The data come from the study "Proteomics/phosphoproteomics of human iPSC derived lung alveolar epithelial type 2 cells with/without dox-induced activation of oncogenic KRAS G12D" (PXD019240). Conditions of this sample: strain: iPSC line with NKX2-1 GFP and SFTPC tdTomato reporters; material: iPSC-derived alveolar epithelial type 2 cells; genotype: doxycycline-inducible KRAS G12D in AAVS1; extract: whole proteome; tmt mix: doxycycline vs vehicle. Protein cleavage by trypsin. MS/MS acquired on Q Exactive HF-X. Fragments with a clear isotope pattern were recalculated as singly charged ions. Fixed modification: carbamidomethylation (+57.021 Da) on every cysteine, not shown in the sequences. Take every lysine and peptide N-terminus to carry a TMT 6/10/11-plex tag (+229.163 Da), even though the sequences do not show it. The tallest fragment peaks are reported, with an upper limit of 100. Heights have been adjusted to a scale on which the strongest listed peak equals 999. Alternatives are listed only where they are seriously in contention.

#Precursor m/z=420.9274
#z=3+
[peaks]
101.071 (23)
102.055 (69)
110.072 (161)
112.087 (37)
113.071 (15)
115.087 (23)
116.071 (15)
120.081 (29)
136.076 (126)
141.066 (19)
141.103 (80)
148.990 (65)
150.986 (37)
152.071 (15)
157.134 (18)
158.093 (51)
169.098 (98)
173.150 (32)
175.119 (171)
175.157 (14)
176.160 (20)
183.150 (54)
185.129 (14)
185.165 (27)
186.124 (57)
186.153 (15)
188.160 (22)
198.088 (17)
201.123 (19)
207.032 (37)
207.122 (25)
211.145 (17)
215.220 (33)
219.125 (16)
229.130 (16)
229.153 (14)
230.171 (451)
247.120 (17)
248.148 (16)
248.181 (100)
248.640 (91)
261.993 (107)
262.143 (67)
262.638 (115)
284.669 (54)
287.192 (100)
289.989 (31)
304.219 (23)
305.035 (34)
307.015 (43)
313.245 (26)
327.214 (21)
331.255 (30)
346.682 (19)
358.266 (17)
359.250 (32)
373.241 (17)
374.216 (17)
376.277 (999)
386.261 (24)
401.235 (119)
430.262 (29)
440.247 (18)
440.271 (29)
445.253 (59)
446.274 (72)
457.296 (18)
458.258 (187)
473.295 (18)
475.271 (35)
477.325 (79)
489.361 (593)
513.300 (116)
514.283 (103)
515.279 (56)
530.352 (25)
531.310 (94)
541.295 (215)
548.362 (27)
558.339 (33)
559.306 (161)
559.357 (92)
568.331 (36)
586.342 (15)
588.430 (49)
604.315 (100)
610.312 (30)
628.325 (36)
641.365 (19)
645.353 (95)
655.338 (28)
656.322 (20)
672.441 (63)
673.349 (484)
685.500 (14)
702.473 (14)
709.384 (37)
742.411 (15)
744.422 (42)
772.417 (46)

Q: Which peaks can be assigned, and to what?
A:
| m/z | ion |
|---|---|
| 376.277 | y1 +K |
| 489.361 | y2 +I |
| 588.430 | y3 +V |
| 702.473 | y4 +N |
| 287.192 | b1 +G |
| 401.235 | b2 +N |
| 458.258 | b3 +G |
| 559.306 | b4 +T |
| 673.349 | b5 +N |
| 772.417 | b6 +V |
| 358.266 | y1-18 |
| 359.250 | y1-17 |
| 440.247 | b3-18 |
| 541.295 | b4-18 |
| 655.338 | b5-18 |
| 656.322 | b5-17 |
| 373.241 | a2 |
| 430.262 | a3 |
| 531.310 | a4 |
| 645.353 | a5 |
| 744.422 | a6 |
| 230.171 | cleaved tag |

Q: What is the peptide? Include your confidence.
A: {"GNGTNVIK": "firm"}

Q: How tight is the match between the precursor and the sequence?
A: By calculation the m/z is 420.9274, which means an error of 0.0 ppm.